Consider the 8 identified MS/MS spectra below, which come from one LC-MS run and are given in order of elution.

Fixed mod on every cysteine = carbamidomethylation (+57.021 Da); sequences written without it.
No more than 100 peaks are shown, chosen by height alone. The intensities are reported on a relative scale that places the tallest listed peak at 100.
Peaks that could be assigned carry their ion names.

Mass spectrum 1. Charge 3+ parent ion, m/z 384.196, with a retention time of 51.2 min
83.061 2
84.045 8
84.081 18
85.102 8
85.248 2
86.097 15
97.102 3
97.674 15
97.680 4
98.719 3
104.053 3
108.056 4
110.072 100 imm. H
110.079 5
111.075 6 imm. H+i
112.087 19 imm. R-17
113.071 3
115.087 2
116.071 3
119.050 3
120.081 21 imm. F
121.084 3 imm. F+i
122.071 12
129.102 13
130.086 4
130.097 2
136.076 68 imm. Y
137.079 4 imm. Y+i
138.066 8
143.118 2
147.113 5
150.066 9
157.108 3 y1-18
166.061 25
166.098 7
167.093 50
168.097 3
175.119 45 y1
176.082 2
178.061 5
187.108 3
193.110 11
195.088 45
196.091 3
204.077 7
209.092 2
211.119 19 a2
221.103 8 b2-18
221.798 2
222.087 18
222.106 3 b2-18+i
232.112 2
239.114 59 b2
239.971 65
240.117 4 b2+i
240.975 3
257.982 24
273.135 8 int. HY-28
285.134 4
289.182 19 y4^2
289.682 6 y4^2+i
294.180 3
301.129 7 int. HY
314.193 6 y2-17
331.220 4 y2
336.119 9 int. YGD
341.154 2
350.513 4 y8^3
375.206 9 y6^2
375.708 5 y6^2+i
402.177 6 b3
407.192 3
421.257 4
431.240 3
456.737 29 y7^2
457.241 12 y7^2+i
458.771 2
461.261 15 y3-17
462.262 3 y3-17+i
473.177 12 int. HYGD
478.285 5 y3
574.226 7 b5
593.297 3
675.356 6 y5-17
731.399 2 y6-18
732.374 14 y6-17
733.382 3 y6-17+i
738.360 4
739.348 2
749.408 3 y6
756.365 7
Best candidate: THYGDVFRR [very strong]
Molecular formula: C51H75N17O14 | Backbone bonds with an ion: 7 of 8 | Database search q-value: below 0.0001

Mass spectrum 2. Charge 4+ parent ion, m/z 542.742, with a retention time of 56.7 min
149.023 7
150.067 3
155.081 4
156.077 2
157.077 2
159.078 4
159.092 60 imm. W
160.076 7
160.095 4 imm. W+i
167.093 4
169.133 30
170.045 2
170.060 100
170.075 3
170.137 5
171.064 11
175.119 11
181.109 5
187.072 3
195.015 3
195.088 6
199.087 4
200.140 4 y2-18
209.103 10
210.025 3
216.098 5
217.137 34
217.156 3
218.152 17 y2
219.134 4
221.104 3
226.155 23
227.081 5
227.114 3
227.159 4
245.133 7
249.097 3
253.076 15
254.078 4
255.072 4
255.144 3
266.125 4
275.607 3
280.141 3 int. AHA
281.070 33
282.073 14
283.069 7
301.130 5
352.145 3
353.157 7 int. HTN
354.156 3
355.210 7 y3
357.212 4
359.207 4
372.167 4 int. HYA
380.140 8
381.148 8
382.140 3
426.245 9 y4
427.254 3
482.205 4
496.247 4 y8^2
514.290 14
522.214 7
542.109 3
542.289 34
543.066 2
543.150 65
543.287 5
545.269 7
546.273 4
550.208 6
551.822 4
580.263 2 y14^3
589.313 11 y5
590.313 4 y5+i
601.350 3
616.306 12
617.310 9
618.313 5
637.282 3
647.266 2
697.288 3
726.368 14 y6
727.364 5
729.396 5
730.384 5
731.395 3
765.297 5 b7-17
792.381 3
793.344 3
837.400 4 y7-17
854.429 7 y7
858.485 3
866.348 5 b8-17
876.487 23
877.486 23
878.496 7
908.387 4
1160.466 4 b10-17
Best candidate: WGEGHTNTMYHQHYAHAK [strong]
Molecular formula: C96H130N30O27S | Backbone bonds with an ion: 8 of 17 | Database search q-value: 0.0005

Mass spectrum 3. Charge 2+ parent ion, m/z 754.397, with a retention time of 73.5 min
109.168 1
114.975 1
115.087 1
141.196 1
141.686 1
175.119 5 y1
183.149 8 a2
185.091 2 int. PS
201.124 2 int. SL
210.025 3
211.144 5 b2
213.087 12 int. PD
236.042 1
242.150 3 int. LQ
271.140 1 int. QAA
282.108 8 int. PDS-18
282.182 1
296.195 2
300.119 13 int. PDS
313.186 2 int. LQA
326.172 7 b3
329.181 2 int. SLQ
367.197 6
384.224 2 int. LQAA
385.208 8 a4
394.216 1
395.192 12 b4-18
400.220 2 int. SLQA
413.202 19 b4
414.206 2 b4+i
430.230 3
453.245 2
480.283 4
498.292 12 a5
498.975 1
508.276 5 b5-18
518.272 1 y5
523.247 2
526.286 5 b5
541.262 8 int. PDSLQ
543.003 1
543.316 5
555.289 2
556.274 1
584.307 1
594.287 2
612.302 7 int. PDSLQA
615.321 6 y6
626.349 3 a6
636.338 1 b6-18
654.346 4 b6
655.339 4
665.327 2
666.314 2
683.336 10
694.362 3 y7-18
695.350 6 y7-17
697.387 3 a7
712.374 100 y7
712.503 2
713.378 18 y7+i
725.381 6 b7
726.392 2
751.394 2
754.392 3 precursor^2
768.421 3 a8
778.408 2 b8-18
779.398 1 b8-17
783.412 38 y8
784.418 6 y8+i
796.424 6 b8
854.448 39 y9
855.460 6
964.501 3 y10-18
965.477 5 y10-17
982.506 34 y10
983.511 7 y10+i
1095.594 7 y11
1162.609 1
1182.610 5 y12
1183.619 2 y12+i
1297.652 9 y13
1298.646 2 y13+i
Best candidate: LPDSLQAAPPSANAR [very strong]
Molecular formula: C64H106N20O22 | Backbone bonds with an ion: 10 of 14 | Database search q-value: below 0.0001

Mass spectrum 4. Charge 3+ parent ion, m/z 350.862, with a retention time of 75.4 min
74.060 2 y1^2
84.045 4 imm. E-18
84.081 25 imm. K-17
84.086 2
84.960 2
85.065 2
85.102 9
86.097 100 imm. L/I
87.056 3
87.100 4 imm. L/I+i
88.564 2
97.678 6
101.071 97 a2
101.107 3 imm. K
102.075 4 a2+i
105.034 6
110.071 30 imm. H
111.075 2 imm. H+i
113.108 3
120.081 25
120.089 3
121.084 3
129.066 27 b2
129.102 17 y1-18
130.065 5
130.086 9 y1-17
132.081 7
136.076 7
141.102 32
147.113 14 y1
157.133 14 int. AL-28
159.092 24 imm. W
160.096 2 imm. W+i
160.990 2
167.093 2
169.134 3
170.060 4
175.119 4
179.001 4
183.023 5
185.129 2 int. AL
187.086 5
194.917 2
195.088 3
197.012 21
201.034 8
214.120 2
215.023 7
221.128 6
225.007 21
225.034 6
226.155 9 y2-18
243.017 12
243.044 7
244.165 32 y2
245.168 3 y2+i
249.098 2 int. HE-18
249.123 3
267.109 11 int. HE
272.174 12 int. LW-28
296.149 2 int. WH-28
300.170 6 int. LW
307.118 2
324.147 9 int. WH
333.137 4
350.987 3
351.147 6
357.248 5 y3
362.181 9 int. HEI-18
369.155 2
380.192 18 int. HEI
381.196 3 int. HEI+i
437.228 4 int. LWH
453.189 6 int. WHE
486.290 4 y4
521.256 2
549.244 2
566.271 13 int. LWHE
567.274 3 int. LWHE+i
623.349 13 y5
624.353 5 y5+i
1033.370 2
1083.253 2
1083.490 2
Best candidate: GALWHEIPK [very strong]
Molecular formula: C50H75N13O12 | Backbone bonds with an ion: 6 of 8 | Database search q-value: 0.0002

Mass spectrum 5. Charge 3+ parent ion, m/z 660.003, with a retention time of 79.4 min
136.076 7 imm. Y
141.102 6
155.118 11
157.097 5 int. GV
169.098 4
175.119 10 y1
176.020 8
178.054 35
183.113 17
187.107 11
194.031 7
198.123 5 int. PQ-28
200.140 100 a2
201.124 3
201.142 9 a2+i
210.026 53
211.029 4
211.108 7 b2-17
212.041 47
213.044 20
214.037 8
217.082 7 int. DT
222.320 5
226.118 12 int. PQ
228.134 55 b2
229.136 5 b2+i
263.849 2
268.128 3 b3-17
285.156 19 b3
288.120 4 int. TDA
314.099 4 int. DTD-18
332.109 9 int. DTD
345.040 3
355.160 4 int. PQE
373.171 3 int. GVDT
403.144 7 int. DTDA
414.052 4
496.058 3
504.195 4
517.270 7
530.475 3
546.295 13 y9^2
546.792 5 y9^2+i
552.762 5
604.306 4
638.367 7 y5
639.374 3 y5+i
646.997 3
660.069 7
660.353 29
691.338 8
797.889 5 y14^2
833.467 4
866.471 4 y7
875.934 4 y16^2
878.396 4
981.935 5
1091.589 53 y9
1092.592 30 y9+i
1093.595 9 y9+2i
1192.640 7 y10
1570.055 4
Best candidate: NLGVDTDATPQEVKTAYR [strong]
Molecular formula: C84H136N24O31 | Backbone bonds with an ion: 8 of 17 | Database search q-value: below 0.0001

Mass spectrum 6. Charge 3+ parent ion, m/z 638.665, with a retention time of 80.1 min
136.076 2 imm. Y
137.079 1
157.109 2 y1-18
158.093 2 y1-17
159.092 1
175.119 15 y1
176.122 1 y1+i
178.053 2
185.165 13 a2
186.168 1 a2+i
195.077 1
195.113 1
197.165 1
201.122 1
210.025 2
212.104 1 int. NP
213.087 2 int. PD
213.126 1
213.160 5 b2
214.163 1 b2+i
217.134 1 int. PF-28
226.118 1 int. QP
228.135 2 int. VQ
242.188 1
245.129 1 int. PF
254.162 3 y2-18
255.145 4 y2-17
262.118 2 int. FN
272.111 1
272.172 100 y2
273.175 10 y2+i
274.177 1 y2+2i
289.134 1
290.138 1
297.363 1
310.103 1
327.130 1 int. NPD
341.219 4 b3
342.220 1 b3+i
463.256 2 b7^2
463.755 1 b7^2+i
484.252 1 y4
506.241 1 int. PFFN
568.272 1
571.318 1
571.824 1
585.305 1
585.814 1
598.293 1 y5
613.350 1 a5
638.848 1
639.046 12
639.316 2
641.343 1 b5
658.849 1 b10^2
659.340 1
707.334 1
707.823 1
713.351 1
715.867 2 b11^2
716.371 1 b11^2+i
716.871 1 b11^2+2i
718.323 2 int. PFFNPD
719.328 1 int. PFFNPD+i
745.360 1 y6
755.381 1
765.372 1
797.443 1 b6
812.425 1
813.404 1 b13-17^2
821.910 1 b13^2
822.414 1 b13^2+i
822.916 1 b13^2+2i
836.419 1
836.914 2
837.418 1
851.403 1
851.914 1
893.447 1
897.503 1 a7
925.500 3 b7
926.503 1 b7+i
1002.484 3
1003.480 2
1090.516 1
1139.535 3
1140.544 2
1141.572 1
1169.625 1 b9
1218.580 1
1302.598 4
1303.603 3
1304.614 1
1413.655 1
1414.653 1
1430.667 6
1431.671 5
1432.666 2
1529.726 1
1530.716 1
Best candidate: IVQYHRQPFFNPDPR [very strong]
Molecular formula: C89H128N26O22 | Backbone bonds with an ion: 10 of 14 | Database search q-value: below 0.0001

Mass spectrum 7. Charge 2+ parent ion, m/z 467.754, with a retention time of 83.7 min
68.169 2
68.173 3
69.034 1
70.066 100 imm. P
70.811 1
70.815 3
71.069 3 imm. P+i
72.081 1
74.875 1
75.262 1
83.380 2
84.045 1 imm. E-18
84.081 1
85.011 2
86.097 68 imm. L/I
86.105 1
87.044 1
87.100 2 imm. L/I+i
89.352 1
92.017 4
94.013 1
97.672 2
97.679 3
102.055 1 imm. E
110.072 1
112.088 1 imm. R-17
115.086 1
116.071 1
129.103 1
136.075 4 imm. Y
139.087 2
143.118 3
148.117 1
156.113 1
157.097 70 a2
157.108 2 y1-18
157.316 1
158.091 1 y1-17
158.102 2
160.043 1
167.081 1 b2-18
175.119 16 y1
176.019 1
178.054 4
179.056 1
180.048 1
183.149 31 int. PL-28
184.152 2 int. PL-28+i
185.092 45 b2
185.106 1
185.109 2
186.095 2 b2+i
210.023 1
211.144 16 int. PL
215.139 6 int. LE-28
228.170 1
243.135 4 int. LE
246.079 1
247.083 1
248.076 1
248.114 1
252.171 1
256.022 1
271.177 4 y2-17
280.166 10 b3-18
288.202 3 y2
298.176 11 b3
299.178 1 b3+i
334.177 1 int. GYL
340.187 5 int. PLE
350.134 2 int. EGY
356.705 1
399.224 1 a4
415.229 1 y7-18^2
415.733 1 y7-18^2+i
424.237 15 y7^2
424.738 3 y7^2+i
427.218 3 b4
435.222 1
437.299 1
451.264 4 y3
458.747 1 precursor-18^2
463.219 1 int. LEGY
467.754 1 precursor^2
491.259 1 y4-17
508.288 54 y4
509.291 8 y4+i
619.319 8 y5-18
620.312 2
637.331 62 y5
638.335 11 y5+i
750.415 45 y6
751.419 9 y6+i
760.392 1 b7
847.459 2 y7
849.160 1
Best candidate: SPLEGYLR [very strong]
Molecular formula: C42H67N11O13 | Backbone bonds with an ion: 7 of 7 | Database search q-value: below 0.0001

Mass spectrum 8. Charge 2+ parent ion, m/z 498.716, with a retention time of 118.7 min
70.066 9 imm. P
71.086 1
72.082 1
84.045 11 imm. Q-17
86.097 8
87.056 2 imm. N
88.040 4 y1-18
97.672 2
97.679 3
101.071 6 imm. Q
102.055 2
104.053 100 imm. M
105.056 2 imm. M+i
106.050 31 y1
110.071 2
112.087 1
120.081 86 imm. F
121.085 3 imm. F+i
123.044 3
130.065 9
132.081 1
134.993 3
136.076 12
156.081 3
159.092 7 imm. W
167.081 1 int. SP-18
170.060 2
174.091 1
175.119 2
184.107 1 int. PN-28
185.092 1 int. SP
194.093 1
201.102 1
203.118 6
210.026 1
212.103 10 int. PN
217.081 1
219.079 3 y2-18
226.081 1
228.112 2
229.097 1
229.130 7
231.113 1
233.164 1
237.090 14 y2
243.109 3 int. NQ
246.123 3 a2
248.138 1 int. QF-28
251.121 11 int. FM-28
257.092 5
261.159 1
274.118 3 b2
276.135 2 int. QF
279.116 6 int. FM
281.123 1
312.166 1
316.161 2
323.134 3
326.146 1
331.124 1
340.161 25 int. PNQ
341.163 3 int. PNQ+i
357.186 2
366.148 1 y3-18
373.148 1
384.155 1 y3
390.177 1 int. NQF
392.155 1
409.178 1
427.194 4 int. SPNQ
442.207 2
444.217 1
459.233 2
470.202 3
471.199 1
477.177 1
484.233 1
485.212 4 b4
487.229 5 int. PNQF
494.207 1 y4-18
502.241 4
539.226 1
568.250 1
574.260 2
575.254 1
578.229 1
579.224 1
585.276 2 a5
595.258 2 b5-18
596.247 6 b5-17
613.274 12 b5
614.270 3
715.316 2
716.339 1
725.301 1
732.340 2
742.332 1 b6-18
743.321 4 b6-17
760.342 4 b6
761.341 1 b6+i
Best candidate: WSPNQFMS [very strong]
Molecular formula: C45H61N11O13S | Backbone bonds with an ion: 5 of 7 | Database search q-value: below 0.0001

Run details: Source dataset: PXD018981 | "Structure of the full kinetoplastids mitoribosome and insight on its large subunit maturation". Organisms in this study: Leishmania tarentolae and Trypanosoma cruzi cruzi. The protein sample was treated with trypsin for digestion. Acquired on Q Exactive with HCD.